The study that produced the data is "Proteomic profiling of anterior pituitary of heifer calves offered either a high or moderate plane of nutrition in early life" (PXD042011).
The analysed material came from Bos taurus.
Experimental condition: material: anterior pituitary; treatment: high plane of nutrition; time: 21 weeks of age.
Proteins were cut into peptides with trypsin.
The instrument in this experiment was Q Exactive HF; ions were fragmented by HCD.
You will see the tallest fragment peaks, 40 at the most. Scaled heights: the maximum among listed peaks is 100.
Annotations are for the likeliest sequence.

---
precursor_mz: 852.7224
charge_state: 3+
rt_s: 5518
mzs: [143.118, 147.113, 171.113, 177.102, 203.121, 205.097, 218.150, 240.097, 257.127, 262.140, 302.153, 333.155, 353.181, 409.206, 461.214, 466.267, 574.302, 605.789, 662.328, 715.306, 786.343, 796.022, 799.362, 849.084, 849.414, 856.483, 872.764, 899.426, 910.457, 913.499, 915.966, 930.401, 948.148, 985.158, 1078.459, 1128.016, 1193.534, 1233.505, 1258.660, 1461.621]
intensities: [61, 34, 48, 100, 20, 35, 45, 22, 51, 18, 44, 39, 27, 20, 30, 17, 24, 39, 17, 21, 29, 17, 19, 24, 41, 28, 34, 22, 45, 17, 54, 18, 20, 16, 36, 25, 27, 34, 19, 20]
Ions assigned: 147.113 is y(1), 262.140 is y(2), 409.206 is y(3), 799.362 is y(6), 930.401 is y(7), 1233.505 is y(10), 1461.621 is y(12), 1078.459 is y(17)++, 1128.016 is y(18)++, 1193.534 is y(19)++, 796.022 is y(19)+++, 171.113 is b(2), 302.153 is b(3), 605.789 is b(10)++, 662.328 is b(11)++, 143.118 is a(2)
Shortlist:
#1 AVMVSHYIH[Carbamidomethyl]DLSSEMFNEFDK	very weak
#2 AVMVSH[Carbamidomethyl]YIHDLSSEMFNEFDK	very weak
The fragments leave the site open.